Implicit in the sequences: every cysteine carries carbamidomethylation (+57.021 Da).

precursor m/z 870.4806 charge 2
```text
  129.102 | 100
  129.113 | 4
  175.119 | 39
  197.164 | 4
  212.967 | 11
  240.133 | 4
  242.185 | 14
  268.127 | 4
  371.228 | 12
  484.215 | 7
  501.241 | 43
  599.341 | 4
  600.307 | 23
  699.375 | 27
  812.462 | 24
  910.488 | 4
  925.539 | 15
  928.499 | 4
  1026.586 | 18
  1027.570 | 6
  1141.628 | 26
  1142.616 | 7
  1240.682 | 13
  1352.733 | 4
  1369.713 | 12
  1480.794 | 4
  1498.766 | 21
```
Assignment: LKEEVDTLIVVPNDR
Assignment confidence: confident, 99%
Molecular formula: C76H130N20O26; Mass error: +0.1 ppm; Matched intensity: 68%; Cleavages seen: 11 of 14; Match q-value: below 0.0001; Residues the ladder does not order: L1-K2, P12-D14
Identified fragments: 175.119: y1 +R, 501.241: y4 +PND, 600.307: y5 +V, 699.375: y6 +V, 812.462: y7 +I, 925.539: y8 +L, 1026.586: y9 +T, 1141.628: y10 +D, 1240.682: y11 +V, 1369.713: y12 +E, 1498.766: y13 +E, 242.185: b2 +LK, 371.228: b3 +E, 599.341: b5 +EV, 928.499: b8 +DTL, 484.215: y4-NH3, 910.488: b8-H2O, 129.113: immonium R

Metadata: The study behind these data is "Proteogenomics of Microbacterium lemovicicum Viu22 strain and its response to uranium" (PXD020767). The sample was sourced from Microbacterium sp. LEw-1055. Sample details: strain: Viu22. The peptides come from proteins digested with trypsin. For these measurements the instrument was Q Exactive HF.